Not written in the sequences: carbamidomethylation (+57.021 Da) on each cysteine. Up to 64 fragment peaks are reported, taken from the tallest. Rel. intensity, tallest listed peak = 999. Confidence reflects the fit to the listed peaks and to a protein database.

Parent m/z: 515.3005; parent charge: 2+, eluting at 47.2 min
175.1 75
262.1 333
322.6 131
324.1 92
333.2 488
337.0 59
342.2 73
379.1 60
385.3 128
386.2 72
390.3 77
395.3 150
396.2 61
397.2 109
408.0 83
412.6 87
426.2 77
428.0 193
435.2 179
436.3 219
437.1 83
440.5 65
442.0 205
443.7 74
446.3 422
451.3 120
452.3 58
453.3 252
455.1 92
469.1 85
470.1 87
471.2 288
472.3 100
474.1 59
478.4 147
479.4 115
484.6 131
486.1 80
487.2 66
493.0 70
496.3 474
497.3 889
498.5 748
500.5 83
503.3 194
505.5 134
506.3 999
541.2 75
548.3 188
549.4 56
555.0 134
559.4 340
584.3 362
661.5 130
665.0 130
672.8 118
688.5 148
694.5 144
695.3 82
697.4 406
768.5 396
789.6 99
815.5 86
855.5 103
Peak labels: 175.1 -> y1, 262.1 -> y2, 333.2 -> y3, 342.2 -> b3, 395.3 -> y7++, 446.3 -> y4, 453.3 -> b4-H2O, 471.2 -> b4, 472.3 -> b4 isotope, 506.3 -> prec-H2O++, 559.4 -> y5, 584.3 -> b5, 688.5 -> y6, 697.4 -> b6, 768.5 -> b7, 789.6 -> y7, 855.5 -> b8
Likeliest peptide: (fo)-VLTEIIASR [very likely]
PTMs: formylation on the N-terminus
Elemental formula: C45H80N12O15
Matched intensity: 42%
Bonds covered: 7 of 8
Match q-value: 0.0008
Protein: Annexin A5 (ANXA5, P08758)
Taxon: Homo sapiens
Precursor neutral mass: 1028.586 Da
Stretches of unproven order: V1-L2

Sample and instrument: Organism of origin: Homo sapiens. Recorded for this sample: material: cells; genotype: Flag-p62 K264Q (acetylation-mimic) expression; treatment: pull-down bait Flag-p62-K264Q; extract: Flag-M2 affinity purification. Peptides were produced with trypsin as the protease. Data were collected with CID fragmentation on LTQ Orbitrap Elite. Low-resolution MS/MS; allow 0.5 m/z on fragment masses.